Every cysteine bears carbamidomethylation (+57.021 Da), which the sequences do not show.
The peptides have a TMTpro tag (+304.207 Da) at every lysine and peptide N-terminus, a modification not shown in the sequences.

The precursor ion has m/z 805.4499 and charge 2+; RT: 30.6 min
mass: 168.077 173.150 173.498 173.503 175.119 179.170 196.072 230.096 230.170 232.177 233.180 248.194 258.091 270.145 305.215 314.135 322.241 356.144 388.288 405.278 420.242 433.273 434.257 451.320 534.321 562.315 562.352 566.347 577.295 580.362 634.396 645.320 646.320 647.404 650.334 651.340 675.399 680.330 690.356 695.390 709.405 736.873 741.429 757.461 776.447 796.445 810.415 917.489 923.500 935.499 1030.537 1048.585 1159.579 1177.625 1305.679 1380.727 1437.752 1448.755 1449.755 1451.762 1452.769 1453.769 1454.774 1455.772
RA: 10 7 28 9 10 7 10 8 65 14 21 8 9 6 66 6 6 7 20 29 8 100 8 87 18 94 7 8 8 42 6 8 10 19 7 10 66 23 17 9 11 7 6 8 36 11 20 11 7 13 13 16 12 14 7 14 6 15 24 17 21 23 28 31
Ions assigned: y1 = 451.320; y2 = 580.362; y3 = 709.405; y5 = 935.499; y6 = 1048.585; y7 = 1177.625; b1 = 433.273; b2 = 562.315; b3 = 675.399; b6 = 1030.537; b7 = 1159.579; y2-H2O = 562.352; y5-H2O = 917.489; a1 = 405.278; a2 = 534.321; a3 = 647.404; p-H2O^2 = 796.445; internal EPE = 356.144; whole tag = 305.215
ID: QELEPEEK
Assignment confidence: confident
Close rivals: none in contention
Modifications: only the fixed ones
Precursor mass error: -0.2 ppm
Bonds covered: 6 of 7
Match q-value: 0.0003

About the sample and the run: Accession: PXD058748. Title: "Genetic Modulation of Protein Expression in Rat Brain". The sample was sourced from Rattus norvegicus. The sample: material: whole brain. The proteins underwent trypsin digestion. Acquisition details: instrument Orbitrap Fusion, fragmentation HCD.